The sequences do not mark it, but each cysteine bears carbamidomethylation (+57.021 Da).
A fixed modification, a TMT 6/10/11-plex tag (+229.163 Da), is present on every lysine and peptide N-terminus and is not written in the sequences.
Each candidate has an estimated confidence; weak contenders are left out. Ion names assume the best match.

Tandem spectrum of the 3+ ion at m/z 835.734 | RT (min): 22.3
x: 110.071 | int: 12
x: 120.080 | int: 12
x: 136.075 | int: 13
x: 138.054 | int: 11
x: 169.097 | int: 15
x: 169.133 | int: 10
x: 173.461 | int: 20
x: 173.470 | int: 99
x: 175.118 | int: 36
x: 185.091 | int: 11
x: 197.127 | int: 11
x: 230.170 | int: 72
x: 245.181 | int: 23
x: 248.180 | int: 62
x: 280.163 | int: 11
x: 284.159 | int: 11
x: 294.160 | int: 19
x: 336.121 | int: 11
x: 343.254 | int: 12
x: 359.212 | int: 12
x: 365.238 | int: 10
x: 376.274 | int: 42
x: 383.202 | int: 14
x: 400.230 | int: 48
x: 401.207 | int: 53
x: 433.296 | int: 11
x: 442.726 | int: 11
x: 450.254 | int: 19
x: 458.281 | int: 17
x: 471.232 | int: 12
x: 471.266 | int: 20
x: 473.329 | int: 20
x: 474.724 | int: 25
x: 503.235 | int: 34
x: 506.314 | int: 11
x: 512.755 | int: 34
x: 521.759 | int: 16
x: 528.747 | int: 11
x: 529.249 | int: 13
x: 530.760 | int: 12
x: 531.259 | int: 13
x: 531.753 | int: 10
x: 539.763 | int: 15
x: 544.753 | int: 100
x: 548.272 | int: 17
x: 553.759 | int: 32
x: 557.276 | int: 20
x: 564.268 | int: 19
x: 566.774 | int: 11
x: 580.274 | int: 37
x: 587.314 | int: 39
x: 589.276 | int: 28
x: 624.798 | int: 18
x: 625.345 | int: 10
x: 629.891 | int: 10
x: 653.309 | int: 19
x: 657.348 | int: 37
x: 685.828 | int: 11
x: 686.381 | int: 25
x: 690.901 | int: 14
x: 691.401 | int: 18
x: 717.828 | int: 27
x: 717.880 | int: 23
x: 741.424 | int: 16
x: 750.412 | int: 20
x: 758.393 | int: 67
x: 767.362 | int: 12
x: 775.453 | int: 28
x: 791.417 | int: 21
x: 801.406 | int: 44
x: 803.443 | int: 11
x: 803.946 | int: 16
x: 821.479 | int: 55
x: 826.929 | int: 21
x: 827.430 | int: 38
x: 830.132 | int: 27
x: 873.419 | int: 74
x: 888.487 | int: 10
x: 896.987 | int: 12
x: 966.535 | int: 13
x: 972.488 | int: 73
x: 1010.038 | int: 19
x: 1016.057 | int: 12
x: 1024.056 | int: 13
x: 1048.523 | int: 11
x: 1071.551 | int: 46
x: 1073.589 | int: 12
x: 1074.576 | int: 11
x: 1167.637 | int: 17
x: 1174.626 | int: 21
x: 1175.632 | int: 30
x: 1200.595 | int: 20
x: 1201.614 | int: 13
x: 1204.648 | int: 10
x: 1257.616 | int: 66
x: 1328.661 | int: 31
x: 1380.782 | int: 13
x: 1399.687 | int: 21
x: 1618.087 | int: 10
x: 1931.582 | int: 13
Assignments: 175.118 is y1 +R, 400.230 is y4 +PGA, 471.266 is y5 +A, 657.348 is y6 +W, 758.393 is y7 +T, 873.419 is y8 +D, 972.488 is y9 +V, 1071.551 is y10 +V, 1200.595 is y11 +E, 1257.616 is y12 +G, 1328.661 is y13 +A, 1399.687 is y14 +A, 450.254 is b2 +GY, 587.314 is b3 +H, 294.160 is b3^2, 686.381 is b4 +V, 801.406 is b5 +D, 401.207 is b5^2, 474.724 is b6^2 +M[+15.9949], 503.235 is b7^2 +G, 553.759 is b8^2 +T, 589.276 is b9^2 +A, 624.798 is b10^2 +A, 653.309 is b11^2 +G, 717.828 is b12^2 +E, 767.362 is b13^2 +V, 383.202 is y4-NH3, 544.753 is b8-H2O^2, 580.274 is b9-H2O^2, 169.097 is int(AP), 110.071 is immonium H, 136.075 is immonium Y, 230.170 is cleaved tag
Sequences that fit:
* GYHVDM[+15.9949]GTAAGEVVDTWAPGAR - firm
Elemental formula: C106[13C]4H166N29[15N]O35S; Calculated monoisotopic mass: 2504.1957 Da; Matched intensity: 50%; Backbone bonds with an ion: 18 of 21; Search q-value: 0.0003; From protein: Extracellular protein (CTHT_0015740, G0S225); Protein positions: 63-84; Precursor neutral mass: 2504.180 Da; Stretches of unproven order: G1-Y2, P19-A21

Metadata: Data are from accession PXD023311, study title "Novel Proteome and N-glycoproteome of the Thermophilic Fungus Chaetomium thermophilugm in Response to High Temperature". The sample material stems from Thermochaetoides thermophila. Sample details: strain: CGMCC 3.17990; material: mycelium; medium: CCM medium; time: 3 days growth; temperature: 30, 50 and 55 °C mixed in one TMT set; fraction: 1. The proteins were cleaved with trypsin. MS/MS on Q Exactive Plus, fragmentation by HCD.